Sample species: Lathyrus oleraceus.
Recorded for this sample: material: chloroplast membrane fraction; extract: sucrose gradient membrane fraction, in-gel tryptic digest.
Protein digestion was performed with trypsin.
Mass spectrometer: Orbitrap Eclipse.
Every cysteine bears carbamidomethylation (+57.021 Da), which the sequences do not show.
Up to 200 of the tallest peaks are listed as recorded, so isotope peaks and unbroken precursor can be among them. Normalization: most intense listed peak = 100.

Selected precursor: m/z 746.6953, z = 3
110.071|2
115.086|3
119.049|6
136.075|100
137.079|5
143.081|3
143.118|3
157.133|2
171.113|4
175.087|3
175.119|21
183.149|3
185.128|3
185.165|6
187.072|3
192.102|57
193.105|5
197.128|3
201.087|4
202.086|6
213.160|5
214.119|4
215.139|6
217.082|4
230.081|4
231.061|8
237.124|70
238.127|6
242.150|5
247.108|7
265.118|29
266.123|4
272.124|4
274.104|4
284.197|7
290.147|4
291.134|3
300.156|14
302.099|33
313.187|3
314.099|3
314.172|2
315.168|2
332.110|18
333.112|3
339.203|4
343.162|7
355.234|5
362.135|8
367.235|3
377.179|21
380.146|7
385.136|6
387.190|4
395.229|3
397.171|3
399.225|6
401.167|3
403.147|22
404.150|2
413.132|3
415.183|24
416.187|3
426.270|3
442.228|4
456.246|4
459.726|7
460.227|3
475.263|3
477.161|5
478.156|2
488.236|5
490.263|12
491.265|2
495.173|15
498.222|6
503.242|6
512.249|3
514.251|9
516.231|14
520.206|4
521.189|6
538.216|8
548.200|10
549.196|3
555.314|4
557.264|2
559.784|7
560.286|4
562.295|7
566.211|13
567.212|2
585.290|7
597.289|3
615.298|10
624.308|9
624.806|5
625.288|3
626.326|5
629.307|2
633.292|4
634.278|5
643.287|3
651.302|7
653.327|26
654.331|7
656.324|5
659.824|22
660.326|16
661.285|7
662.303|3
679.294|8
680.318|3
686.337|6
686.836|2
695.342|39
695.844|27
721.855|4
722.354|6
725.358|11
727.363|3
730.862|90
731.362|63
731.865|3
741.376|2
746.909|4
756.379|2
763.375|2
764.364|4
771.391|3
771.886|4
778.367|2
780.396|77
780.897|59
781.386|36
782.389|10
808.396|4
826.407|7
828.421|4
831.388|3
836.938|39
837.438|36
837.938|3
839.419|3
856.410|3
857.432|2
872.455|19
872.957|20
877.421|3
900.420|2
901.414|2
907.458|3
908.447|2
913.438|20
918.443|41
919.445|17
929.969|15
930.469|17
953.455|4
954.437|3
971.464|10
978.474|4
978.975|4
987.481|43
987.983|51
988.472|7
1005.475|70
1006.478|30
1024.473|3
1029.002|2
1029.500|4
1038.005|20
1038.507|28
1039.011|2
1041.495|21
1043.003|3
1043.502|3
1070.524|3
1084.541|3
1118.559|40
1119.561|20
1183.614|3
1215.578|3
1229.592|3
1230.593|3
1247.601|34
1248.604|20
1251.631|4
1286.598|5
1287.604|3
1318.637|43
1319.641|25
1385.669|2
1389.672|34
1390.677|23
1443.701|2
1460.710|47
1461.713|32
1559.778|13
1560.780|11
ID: YTDDALVAAAELSHQYISDR
Probability: 0.99
Could also be: n/a
Theoretical neutral mass: 2237.0600 Da
Matched intensity: 83%
Backbone bonds with an ion: 19 of 19
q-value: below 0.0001
Protein match: Uncharacterized protein (KIW84_071019, A0A9D4VH92)
Precursor neutral mass: 2237.064 Da
Fragment ions: 110.071 is imm. H | 115.086 is int AA-CO | 136.075 is imm. Y | 137.079 is imm. Y isotope | 143.081 is int AA | 143.118 is int VA-CO | 157.133 is int AL-CO | 171.113 is int VA | 175.119 is y1 | 185.128 is int AL | 185.165 is int LV-CO | 187.072 is int DA | 201.087 is int AE | 213.160 is int LV | 214.119 is int AAA | 217.082 is int TD | 231.061 is int DD | 237.124 is a2 | 238.127 is a2 isotope | 242.150 is int VAA | 247.108 is b2-H2O | 265.118 is b2 | 266.123 is int HQ | 272.124 is int AAE | 284.197 is int ALV | 290.147 is y2 | 300.156 is int DAL | 302.099 is int DDA | 313.187 is int VAAA | 314.099 is int TDD-H2O | 314.172 is int AEL | 332.110 is int TDD | 333.112 is int TDD isotope | 343.162 is int AAAE | 355.234 is int ALVA | 362.135 is b3-H2O | 377.179 is y3 | 380.146 is b3 | 399.225 is int DALV | 403.147 is int TDDA | 404.150 is int TDDA isotope | 415.183 is int DDAL | 416.187 is int DDAL isotope | 459.726 is y7++ | 460.227 is y7++ isotope | 477.161 is b4-H2O | 490.263 is y4 | 491.265 is y4 isotope | 495.173 is b4 | 503.242 is y8++ | 538.216 is a5 | 548.200 is b5-H2O | 559.784 is y9++ | 560.286 is y9++ isotope | 566.211 is b5 | 567.212 is b5 isotope | 615.298 is y10-H2O++ | 624.308 is y10++ | 624.806 is y10++ isotope | 651.302 is a6 | 653.327 is y5 | 654.331 is y5 isotope | 659.824 is y11++ | 660.326 is y11++ isotope | 661.285 is b6-H2O | 679.294 is b6 | 686.337 is y12-H2O++ | 686.836 is y12-H2O++ isotope | 695.342 is y12++ | 695.844 is y12++ isotope | 721.855 is y13-H2O++ | 722.354 is y13-NH3++ | 730.862 is y13++ | 731.362 is y13++ isotope | 731.865 is y13++ 2nd isotope | 763.375 is y6-H2O | 764.364 is y6-NH3 | 771.391 is y14-H2O++ | 771.886 is y14-NH3++ | 778.367 is b7 | 780.396 is y14++ | 780.897 is y14++ isotope | 781.386 is y6 | 782.389 is y6 isotope | 828.421 is y15-NH3++ | 831.388 is b8-H2O | 836.938 is y15++ | 837.438 is y15++ isotope | 837.938 is y15++ 2nd isotope | 872.455 is y16++ | 872.957 is y16++ isotope | 901.414 is y7-NH3 | 918.443 is y7 | 919.445 is y7 isotope | 929.969 is y17++ | 930.469 is y17++ isotope | 978.474 is y18-H2O++ | 978.975 is y18-H2O++ isotope | 987.481 is y18++ | 987.983 is y18++ isotope | 1005.475 is y8 | 1006.478 is y8 isotope | 1029.002 is y19-H2O++ | 1029.500 is y19-NH3++ | 1038.005 is y19++ | 1038.507 is y19++ isotope | 1039.011 is y19++ 2nd isotope | 1118.559 is y9 | 1119.561 is y9 isotope | 1229.592 is y10-H2O | 1230.593 is y10-H2O isotope | 1247.601 is y10 | 1248.604 is y10 isotope | 1318.637 is y11 | 1319.641 is y11 isotope | 1389.672 is y12 | 1390.677 is y12 isotope | 1460.710 is y13 | 1461.713 is y13 isotope | 1559.778 is y14 | 1560.780 is y14 isotope